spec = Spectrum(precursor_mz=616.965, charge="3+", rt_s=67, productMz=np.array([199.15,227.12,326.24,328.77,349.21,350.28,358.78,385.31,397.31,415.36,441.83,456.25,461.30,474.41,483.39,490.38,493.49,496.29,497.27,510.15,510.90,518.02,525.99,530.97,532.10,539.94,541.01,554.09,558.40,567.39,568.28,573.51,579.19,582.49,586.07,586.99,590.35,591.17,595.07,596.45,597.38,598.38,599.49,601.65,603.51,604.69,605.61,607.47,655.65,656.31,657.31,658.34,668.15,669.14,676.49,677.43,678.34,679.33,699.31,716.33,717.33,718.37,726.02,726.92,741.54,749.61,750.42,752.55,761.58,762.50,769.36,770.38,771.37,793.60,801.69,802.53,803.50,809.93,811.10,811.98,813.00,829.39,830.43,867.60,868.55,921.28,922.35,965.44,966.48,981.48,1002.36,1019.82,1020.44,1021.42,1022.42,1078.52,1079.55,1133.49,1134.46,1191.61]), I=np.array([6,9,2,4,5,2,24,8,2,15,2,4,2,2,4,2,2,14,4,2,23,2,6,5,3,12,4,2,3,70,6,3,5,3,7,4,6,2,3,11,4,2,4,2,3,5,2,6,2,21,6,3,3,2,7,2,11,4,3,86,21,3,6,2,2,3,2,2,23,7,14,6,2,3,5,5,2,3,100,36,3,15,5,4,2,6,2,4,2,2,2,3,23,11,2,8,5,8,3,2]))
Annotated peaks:
y6++: 358.78
y7++: 415.36
b10++: 510.90
b11++: 567.39
b5: 579.19
b6: 678.34
b6 M+1: 679.33
y6-NH3: 699.31
y6: 716.33
y6 M+1: 717.33
y7: 829.39
y7 M+1: 830.43
b10: 1020.44
b10 M+1: 1021.42
b11: 1133.49
b11 M+1: 1134.46
Candidate: SC(cam)AFLVADGVLPSNENR - high
Mods: carbamidomethylation on C2 | Molecular formula: C78H125N23O27S | Monoisotopic mass: 1847.8836 Da | Cleavages seen: 4 of 16 | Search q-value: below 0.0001 | Neutral mass: 1847.873 Da | Residues the ladder does not order: S1-L5, A7-V10, P12-R17

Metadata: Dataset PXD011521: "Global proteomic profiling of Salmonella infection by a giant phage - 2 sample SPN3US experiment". Cleaved with trypsin. The experiment used LTQ Orbitrap Velos as its mass spectrometer. Expect fragment mass errors of up to 0.5 m/z.